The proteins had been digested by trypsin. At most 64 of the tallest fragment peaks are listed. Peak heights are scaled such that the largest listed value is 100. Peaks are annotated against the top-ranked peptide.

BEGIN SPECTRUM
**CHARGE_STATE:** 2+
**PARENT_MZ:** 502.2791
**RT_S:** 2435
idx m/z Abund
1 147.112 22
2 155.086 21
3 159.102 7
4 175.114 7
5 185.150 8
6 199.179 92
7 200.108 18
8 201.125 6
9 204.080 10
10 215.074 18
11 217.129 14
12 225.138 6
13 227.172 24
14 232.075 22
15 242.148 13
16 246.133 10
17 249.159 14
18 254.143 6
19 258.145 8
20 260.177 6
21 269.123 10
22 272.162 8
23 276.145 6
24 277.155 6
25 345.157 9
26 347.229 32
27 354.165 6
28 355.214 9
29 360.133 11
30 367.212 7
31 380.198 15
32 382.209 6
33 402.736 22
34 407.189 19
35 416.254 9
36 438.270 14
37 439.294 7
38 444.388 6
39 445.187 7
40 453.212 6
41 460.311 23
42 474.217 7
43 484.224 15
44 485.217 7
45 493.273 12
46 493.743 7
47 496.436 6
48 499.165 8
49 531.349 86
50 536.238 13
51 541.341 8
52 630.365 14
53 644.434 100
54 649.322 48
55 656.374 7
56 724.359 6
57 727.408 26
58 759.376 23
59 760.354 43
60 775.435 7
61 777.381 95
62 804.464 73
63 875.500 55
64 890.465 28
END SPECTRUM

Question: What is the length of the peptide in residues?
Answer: 8 residues long.

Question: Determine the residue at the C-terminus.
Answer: K, lysine.

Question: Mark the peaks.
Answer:
147.112	y1
536.238	y4
649.322	y5
777.381	y6
890.465	y7
258.145	y2-H2O
759.376	y6-H2O
760.354	y6-NH3
199.179	a2
493.273	parent-H2O²⁺

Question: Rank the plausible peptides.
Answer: LLQLEMEK (confidence 99%)

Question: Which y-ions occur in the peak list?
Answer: y1, y4, y5, y6 and y7.

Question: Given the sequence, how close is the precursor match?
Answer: The theoretical m/z is 502.2783, which gives an error of +1.7 ppm.

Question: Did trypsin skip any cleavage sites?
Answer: No, none.